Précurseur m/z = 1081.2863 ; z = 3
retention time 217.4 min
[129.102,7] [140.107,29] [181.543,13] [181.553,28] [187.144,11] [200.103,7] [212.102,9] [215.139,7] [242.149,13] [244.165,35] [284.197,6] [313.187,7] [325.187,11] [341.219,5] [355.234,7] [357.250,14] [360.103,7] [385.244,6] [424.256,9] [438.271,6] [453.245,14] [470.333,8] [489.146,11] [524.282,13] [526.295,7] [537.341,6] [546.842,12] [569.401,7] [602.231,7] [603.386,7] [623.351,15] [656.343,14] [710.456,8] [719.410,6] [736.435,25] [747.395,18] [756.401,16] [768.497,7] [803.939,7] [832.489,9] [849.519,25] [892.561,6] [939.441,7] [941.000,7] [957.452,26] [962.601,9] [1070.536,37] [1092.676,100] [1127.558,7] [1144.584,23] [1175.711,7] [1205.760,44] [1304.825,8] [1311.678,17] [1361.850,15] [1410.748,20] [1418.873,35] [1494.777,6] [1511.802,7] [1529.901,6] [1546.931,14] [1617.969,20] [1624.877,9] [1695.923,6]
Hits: {"NDEELNKLLGK[Carbamidomethyl]VTIAQGGVLPNIQAVLLPK": "60%", "NDEELNK[Carbamidomethyl]LLGKVTIAQGGVLPNIQAVLLPK": "5%"}
Localization is not certain.
Neutral mass: 3240.837 Da
Interpreted peaks, taking the likeliest candidate:
[129.102,7] [y1-H2O] [140.107,29] [unassigned] [181.543,13] [unassigned] [181.553,28] [unassigned] [187.144,11] [int TI-CO] [200.103,7] [int AQ] [212.102,9] [int PN] [215.139,7] [int TI] [242.149,13] [int IQ] [244.165,35] [y2] [284.197,6] [int LLG] [313.187,7] [int IAQ] [325.187,11] [int LPN] [341.219,5] [unassigned] [355.234,7] [unassigned] [357.250,14] [y3] [360.103,7] [unassigned] [385.244,6] [int VTIA] [424.256,9] [int VLPN] [438.271,6] [int LPNI] [453.245,14] [int PNIQ] [470.333,8] [y4] [489.146,11] [unassigned] [524.282,13] [int PNIQA] [526.295,7] [unassigned] [537.341,6] [unassigned] [546.842,12] [y10++] [569.401,7] [y5] [602.231,7] [unassigned] [603.386,7] [y11++] [623.351,15] [int PNIQAV] [656.343,14] [b11++] [710.456,8] [unassigned] [719.410,6] [unassigned] [736.435,25] [unassigned] [747.395,18] [b13-H2O++] [756.401,16] [b13++] [768.497,7] [y7] [803.939,7] [b14-H2O++] [832.489,9] [unassigned] [849.519,25] [unassigned] [892.561,6] [unassigned] [939.441,7] [b8-NH3] [941.000,7] [b17++] [957.452,26] [unassigned] [962.601,9] [unassigned] [1070.536,37] [unassigned] [1092.676,100] [y10] [1127.558,7] [unassigned] [1144.584,23] [unassigned] [1175.711,7] [unassigned] [1205.760,44] [y11] [1304.825,8] [y12] [1311.678,17] [b11] [1361.850,15] [y13] [1410.748,20] [b12] [1418.873,35] [y14] [1494.777,6] [b13-NH3] [1511.802,7] [b13] [1529.901,6] [y15-NH3] [1546.931,14] [y15] [1617.969,20] [y16] [1624.877,9] [b14] [1695.923,6] [b15]

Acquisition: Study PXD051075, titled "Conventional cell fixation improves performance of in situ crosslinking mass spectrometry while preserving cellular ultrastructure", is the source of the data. The study's record names Escherichia coli and Homo sapiens. Conditions of this sample: strain: A549; material: cells; treatment: 4% formaldehyde fixation; dose: 1 mM labeling reagent; time: 30 min labeling; medium: Ham's F-12K with 10% FBS. Protease used: trypsin. The mass spectrometer used was Orbitrap Eclipse, with HCD as the fragmentation method.